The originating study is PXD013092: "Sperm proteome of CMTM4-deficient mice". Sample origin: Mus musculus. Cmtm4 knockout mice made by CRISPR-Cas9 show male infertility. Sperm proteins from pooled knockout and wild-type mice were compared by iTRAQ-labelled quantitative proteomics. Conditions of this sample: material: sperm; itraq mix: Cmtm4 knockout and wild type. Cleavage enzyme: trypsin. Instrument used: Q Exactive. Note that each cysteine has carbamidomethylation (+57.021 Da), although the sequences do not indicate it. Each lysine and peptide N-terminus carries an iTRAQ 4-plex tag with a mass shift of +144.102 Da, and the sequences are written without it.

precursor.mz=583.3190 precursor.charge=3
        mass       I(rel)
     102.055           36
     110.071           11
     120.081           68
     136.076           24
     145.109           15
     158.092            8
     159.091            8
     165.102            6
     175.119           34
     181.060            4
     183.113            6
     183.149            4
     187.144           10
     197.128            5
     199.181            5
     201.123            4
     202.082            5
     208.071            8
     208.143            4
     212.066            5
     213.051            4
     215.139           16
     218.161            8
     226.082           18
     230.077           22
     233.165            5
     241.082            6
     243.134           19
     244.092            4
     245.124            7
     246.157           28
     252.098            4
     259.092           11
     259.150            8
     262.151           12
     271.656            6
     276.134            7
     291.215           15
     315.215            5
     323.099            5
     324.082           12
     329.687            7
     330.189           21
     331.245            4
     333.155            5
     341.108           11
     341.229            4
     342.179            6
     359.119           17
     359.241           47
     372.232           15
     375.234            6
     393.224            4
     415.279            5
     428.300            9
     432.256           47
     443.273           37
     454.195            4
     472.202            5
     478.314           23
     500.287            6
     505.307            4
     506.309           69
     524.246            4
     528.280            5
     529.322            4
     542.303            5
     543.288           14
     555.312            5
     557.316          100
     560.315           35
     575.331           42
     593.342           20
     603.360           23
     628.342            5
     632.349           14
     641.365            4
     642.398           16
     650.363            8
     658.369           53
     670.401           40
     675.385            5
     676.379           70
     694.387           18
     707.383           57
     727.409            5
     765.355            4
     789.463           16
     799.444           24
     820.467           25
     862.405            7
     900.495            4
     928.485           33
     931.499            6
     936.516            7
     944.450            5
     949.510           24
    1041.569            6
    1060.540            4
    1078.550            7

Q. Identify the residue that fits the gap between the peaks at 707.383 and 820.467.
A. Observed difference: 113.084. Matching residue: leucine or isoleucine (L/I). Residue mass: 113.084.

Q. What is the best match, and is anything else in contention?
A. {"NAINIEELFQGISR": "high"}

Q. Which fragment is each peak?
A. 175.119 y1, 262.151 y2, 375.234 y3, 432.256 y4, 560.315 y5, 707.383 y6, 820.467 y7, 949.510 y8, 1078.550 y9, 259.150 b1, 330.189 b2, 443.273 b3, 557.316 b4, 670.401 b5, 799.444 b6, 928.485 b7, 1041.569 b8, 158.092 y1-17, 245.124 y2-17, 542.303 y5-18, 543.288 y5-17, 271.656 y5-18(2+), 931.499 y8-18, 1060.540 y9-18, 415.279 a3, 529.322 a4, 900.495 a7, 183.113 int IS-18, 201.123 int IS, 215.139 int IE-28, 241.082 int EE-18, 243.134 int IE, 259.092 int EE, 276.134 int FQ, 333.155 int FQG, 102.055 Imm-E, 120.081 Imm-F, 145.109 whole tag